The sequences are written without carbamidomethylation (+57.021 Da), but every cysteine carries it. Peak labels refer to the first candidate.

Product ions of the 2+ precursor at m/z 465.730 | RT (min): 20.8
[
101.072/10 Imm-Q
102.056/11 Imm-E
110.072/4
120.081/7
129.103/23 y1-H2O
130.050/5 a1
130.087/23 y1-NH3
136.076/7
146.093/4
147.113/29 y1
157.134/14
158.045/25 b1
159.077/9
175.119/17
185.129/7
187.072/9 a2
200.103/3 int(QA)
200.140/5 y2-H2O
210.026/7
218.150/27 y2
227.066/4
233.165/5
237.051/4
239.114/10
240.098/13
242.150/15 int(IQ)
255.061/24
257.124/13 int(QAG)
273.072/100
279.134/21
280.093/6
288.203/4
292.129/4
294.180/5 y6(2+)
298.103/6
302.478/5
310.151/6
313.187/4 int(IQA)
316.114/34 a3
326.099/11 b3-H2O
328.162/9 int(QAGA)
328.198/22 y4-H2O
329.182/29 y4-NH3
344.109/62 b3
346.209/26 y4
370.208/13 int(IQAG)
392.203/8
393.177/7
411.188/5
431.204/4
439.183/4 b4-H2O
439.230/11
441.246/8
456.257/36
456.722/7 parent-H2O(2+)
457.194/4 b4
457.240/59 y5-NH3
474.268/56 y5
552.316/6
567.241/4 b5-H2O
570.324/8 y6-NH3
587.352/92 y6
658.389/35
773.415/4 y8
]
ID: [Formyl]-EGEIQAGAK, 0.90
Elemental formula: C38H63N11O16; Backbone bonds with an ion: 6 of 8; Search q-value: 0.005; From protein: Cytoplasmic dynein 1 intermediate chain 2 (DYNC1I2, Q13409); Location: 256-264; Protein's organism: Homo sapiens; Order not shown by the fragments: G2-E3, A6-G7

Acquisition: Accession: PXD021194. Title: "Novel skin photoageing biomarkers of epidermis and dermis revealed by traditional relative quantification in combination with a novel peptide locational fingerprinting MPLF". The biological material was derived from Homo sapiens. Sample details: material: skin epidermis. The enzyme used for digestion was trypsin. Tandem mass spectra were obtained on Q Exactive by means of HCD fragmentation.